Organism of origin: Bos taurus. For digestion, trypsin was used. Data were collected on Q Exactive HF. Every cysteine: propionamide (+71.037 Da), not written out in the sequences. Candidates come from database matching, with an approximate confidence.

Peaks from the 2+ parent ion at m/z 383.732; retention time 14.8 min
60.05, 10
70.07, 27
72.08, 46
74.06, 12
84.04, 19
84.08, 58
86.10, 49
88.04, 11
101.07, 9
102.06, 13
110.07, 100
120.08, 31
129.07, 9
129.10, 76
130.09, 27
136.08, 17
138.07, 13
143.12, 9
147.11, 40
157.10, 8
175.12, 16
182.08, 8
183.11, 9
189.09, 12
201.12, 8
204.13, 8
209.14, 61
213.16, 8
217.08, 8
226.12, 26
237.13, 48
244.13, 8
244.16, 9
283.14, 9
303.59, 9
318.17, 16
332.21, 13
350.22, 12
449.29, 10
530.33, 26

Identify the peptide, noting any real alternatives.
1. HVLVGNK, probable, 95%

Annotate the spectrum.
m/z 72.08: immonium V
m/z 84.08: immonium K-NH3
m/z 86.10: immonium L/I
m/z 110.07: immonium H
m/z 129.10: y1-H2O
m/z 130.09: y1-NH3
m/z 147.11: y1
m/z 157.10: internal VG
m/z 209.14: a2
m/z 213.16: internal VL
m/z 237.13: b2
m/z 244.13: y2-NH3
m/z 318.17: y3
m/z 332.21: b3-H2O
m/z 350.22: b3
m/z 449.29: b4
m/z 530.33: y5

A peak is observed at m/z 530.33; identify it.
Peak at m/z 530.33, assigned y5: the last 5 residues (LVGNK), charge 1+.

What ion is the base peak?
The signal at m/z 110.07 corresponds to immonium H, namely the immonium ion of histidine.

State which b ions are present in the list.
b2, b3 and b4.